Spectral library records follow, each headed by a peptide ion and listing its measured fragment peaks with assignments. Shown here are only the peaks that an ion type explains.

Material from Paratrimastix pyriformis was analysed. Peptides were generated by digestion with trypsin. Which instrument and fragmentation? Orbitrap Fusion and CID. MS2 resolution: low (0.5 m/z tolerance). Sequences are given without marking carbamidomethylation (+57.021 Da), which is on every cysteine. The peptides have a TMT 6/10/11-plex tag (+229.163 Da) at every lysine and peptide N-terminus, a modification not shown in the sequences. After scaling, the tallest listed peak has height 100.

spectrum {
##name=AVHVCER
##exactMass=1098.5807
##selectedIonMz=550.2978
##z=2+
Product m/z	I	annotation
175.10	18	y1
273.12	19	a1
400.19	29	b2
447.04	11	y3-17
463.15	36	b6^2
464.11	24	y3
537.27	33	b3
541.50	100	precursor-18^2
636.47	47	b4
700.17	39	y5
799.34	38	y6
925.49	56	b6
}
Est. probability: 99%

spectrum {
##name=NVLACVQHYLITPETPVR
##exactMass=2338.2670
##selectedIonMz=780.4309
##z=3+
Product m/z	I	annotation
443.48	6	b2
472.31	19	y4
556.29	6	b3
576.46	71	b8^2
627.41	8	b4
658.11	100	b9^2
663.81	7	y11^2
698.30	36	y6
699.40	17	y6 M+1
714.87	74	b10^2
771.34	39	b11^2
787.60	12	b5
799.45	41	y7
800.54	20	y7 M+1
812.74	38	b12-18^2
912.56	41	y8
913.59	23	y8 M+1
934.98	12	b14^2
1014.64	32	b7
1015.76	24	b7 M+1
1025.66	43	y9
1026.68	36	y9 M+1
1188.79	24	y10
1189.88	20	y10 M+1
}
Est. probability: 99%

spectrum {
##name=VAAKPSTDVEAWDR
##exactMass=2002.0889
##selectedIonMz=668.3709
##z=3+
Product m/z	I	annotation
301.32	4	a1
329.32	10	b1
414.86	35	b4^2
471.29	6	b3
547.27	25	y4
557.26	5	b7^2
614.83	100	b8^2
662.35	10	precursor-18^3
728.93	50	b10^2
764.46	33	b11^2
766.81	4	y11^2
775.40	29	y6
776.39	4	y6 M+1
802.47	5	y12^2
828.75	7	b4
837.95	28	y13^2
857.45	4	b12^2
915.21	85	b13^2
1175.69	23	y10
1176.80	4	y10 M+1
}
Est. probability: 99%